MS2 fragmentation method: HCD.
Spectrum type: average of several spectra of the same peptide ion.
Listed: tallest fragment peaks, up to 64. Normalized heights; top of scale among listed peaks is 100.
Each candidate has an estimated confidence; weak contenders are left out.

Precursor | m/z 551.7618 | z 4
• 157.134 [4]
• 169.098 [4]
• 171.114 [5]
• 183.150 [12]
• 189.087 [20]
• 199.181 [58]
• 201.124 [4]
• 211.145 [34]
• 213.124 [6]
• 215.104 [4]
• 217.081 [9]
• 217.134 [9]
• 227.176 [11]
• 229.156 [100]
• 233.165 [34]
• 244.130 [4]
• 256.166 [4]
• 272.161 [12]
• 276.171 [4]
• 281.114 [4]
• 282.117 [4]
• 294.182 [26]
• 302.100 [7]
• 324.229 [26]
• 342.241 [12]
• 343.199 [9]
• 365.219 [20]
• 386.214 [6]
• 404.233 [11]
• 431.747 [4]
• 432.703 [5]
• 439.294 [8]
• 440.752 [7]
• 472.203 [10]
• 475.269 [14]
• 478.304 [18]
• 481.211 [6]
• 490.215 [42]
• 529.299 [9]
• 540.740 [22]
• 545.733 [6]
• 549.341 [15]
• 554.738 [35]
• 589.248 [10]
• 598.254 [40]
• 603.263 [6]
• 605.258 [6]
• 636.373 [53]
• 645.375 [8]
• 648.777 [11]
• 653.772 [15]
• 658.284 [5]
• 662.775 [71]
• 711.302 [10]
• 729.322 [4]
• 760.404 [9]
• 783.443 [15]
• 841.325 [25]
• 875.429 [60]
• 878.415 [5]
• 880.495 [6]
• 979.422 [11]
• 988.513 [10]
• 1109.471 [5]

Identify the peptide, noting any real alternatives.
1. DTPAERHASDDEPFSALAFK, 99%

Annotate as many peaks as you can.
a2 at 189.09, b2 at 217.08, ALA internal at 256.17, SAL internal at 272.16, y2-18 at 276.17, y2 at 294.18, SALA internal at 343.20, y3 at 365.22, y8-18^2 at 431.75, y8^2 at 440.75, y4 at 478.30, b10^2 at 540.74, y5 at 549.34, b11-18^2 at 589.25, b11^2 at 598.25, y6 at 636.37, b12-18^2 at 653.77, b12^2 at 662.78, b13^2 at 711.30, y7 at 783.44, b8 at 878.42, y8 at 880.50

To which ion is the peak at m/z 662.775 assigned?
m/z 662.775 represents b12^2, namely the first 12 residues (DTPAERHASDDE), charge 2+.

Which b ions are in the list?
b2, b8, b10, b11, b12 and b13.

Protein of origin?
Elongation factor G (fusA, P0A6M8), residues 304 to 323.